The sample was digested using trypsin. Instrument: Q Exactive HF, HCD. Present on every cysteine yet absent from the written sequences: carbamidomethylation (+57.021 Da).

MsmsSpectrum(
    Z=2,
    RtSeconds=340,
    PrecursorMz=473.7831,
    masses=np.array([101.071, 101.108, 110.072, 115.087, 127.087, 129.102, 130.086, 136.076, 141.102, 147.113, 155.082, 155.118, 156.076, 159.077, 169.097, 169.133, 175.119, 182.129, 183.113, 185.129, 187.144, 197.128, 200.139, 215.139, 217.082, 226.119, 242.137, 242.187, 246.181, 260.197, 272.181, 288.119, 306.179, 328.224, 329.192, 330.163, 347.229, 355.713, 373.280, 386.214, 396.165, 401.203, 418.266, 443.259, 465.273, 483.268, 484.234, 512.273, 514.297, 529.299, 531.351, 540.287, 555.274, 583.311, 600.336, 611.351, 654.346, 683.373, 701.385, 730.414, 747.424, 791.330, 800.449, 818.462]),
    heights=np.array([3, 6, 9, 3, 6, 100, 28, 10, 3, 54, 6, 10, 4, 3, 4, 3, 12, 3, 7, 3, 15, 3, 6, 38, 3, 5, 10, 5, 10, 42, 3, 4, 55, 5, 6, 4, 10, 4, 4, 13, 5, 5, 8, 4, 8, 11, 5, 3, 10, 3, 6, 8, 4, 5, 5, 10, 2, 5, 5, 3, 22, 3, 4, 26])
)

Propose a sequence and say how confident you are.
KASEIATVK
Estimated probability: 0.99

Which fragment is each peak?
a1 at 101.108, y1-H2O at 129.102, y1-NH3 at 130.086, y1 at 147.113, b2-H2O at 182.129, b2-NH3 at 183.113, b2 at 200.139, y2 at 246.181, int(ASE) at 288.119, int(SEI) at 330.163, y3 at 347.229, int(ASEI) at 401.203, y4 at 418.266, parent-NH3 2+ at 465.273, b5-NH3 at 512.273, b5 at 529.299, y5 at 531.351, b6-NH3 at 583.311, b6 at 600.336, b7-H2O at 683.373, b7 at 701.385, y7 at 747.424, b8 at 800.449, y8 at 818.462

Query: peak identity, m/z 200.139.
At m/z 200.139 the ion is b2, which denotes the first 2 residues (KA), charge 1+.

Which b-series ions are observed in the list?
b2, b5, b6, b7 and b8.

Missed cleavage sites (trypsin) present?
1, namely after K1.